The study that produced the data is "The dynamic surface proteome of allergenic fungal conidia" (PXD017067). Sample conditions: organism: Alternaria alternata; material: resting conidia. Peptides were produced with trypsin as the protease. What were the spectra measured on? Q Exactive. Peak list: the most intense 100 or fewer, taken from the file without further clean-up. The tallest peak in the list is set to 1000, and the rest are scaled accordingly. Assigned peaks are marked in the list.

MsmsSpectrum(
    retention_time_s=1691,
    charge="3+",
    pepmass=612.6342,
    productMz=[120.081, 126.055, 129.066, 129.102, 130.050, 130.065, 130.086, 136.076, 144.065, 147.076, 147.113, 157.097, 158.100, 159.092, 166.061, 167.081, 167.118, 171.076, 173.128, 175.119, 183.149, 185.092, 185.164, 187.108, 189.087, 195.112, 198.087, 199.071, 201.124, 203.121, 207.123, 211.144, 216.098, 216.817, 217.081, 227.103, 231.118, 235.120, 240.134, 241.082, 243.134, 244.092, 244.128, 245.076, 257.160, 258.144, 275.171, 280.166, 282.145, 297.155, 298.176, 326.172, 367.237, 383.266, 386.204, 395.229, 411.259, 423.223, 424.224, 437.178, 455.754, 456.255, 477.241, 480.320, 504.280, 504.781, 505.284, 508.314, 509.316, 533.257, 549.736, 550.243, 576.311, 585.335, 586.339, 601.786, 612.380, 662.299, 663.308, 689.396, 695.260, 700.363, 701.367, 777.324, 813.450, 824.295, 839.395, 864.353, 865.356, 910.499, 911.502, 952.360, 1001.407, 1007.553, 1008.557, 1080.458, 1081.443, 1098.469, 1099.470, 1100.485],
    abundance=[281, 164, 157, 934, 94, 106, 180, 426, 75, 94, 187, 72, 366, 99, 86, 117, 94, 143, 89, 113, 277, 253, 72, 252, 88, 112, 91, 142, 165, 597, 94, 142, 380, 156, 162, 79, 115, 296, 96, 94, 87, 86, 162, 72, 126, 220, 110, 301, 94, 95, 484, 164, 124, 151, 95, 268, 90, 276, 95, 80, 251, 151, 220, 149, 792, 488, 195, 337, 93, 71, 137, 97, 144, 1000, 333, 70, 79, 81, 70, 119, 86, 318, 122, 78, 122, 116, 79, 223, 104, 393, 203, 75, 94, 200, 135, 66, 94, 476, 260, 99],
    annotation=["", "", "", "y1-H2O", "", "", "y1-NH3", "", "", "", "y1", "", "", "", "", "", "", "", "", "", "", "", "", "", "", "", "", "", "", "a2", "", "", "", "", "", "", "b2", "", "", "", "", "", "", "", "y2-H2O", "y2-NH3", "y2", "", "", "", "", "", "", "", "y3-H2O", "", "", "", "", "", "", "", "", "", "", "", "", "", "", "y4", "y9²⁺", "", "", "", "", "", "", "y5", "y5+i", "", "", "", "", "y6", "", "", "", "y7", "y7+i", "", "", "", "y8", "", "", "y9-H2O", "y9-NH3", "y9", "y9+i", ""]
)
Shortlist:
#1 MVPPSLIPHSDEEEQK, probability 99%
Monoisotopic mass: 1834.8771 Da
Backbone bonds with an ion: 9 of 15
Measured neutral mass: 1834.881 Da